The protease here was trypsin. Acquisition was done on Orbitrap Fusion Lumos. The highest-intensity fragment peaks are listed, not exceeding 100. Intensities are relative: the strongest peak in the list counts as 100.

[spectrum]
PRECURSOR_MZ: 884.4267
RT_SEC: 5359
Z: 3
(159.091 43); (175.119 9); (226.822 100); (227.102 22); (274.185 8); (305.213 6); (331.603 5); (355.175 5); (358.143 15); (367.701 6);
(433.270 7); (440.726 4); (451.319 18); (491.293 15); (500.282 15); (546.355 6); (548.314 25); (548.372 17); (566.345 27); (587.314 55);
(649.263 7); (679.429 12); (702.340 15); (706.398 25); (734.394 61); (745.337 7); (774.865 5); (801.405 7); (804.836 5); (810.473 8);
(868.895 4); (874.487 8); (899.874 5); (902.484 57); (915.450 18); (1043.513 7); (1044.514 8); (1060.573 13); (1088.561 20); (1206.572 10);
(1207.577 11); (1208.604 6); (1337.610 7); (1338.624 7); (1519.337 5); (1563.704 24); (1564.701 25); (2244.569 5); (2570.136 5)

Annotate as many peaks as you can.
159.091 = imm. W, 175.119 = y1, 227.102 = internal PE, 274.185 = y2, 305.213 = tag ion, 355.175 = internal WPA, 358.143 = internal PEM, 491.293 = b1, 500.282 = y4, 548.314 = b2, 587.314 = y5, 649.263 = internal PEMYQ, 702.340 = y6, 706.398 = a3, 734.394 = b3, 801.405 = y7, 874.487 = a5, 902.484 = b5, 915.450 = y8, 1043.513 = y9, 1044.514 = y9 iso1, 1060.573 = a6, 1088.561 = b6, 1206.572 = y10, 1207.577 = y10 iso1, 1337.610 = y11, 1338.624 = y11 iso1, 1563.704 = y13, 1564.701 = y13 iso1

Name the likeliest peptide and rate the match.
  (tmtpro)-WGWPAWPEMYQNVDSPEVR	99%

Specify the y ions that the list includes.
y1, y2, y4, y5, y6, y7, y8, y9, y10, y11 and y13.

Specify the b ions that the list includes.
b1, b2, b3, b5 and b6.